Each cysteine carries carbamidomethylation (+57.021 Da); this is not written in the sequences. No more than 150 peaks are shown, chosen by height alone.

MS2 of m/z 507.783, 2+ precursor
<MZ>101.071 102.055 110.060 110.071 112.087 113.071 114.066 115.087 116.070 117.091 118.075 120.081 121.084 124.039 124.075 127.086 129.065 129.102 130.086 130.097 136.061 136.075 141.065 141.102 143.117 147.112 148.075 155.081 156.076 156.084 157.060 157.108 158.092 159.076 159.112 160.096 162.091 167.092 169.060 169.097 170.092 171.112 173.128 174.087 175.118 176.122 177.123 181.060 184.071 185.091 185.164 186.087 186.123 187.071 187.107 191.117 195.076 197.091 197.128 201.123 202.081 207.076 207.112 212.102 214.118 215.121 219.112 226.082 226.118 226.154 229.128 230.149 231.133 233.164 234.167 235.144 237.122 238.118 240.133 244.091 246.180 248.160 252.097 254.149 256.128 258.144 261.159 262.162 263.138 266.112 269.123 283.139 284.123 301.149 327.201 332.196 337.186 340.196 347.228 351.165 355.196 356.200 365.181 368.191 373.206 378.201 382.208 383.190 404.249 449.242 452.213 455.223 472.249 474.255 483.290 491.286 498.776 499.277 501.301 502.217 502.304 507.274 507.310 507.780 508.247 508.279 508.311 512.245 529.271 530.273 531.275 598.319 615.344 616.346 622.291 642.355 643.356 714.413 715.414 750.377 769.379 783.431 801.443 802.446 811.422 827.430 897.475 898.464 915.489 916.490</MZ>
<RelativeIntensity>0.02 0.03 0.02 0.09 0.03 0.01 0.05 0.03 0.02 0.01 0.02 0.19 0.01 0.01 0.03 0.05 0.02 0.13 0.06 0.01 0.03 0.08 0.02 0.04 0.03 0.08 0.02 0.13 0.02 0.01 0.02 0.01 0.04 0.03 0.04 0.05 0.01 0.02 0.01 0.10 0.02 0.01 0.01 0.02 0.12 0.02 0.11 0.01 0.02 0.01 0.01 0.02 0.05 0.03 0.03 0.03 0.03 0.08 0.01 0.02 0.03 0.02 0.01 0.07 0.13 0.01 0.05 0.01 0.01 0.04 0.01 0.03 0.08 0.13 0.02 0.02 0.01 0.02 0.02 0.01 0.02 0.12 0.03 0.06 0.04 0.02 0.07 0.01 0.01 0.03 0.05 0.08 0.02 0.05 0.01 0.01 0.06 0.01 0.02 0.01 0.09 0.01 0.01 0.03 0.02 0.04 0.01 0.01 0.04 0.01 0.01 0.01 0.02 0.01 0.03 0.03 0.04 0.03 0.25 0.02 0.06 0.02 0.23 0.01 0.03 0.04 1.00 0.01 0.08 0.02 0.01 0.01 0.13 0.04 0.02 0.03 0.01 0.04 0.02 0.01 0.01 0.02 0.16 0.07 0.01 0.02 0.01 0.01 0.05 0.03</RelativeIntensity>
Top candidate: VNSVNPGVTK (0.99)
Modifications: none
Formula: C43H75N13O15
Theoretical neutral mass: 1013.5506 Da
Matched intensity: 35%
Backbone bonds with an ion: 9 of 9
From protein: Bm5221 (Bm5221, A0A0H5S023)
Assignments: 147.11 y1, 248.16 y2, 347.23 y3, 404.25 y4, 501.30 y5, 615.34 y6, 714.41 y7, 801.44 y8, 915.49 y9, 214.12 b2, 301.15 b3, 129.10 y1-H2O, 130.09 y1-NH3, 230.15 y2-H2O, 231.13 y2-NH3, 483.29 y5-H2O, 598.32 y6-NH3, 783.43 y8-H2O, 897.48 y9-H2O, 898.46 y9-NH3, 449.24 y9-H2O++, 197.09 b2-NH3, 283.14 b3-H2O, 284.12 b3-NH3, 382.21 b4-H2O, 383.19 b4-NH3, 750.38 b8-NH3, 186.12 a2, 498.78 prec-H2O++, 507.78 prec++, 240.13 int(GVT-H2O), 254.15 int(PGV), 258.14 int(GVT), 269.12 int(NPG), 355.20 int(PGVT), 368.19 int(VNPG), 215.12 b2 13C, 356.20 int(PGVT) 13C, 499.28 prec-H2O++ 13C, 502.30 y5 13C, 616.35 y6 13C, 715.41 y7 13C, 802.45 y8 13C, 916.49 y9 13C

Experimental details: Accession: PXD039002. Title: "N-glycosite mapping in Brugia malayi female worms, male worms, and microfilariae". The sample was obtained from Brugia malayi. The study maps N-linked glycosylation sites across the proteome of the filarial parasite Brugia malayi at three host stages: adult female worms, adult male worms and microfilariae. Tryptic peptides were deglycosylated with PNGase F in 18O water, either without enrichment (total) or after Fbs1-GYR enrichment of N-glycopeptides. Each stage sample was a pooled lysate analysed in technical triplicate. The sample: material: microfilariae; time: microfilariae; treatment: PNGase F deglycosylation in 18O water; extract: total tryptic peptides (no enrichment). Enzyme used for proteolysis: trypsin. The fragmentation method was HCD, and the measurements were made on Q Exactive.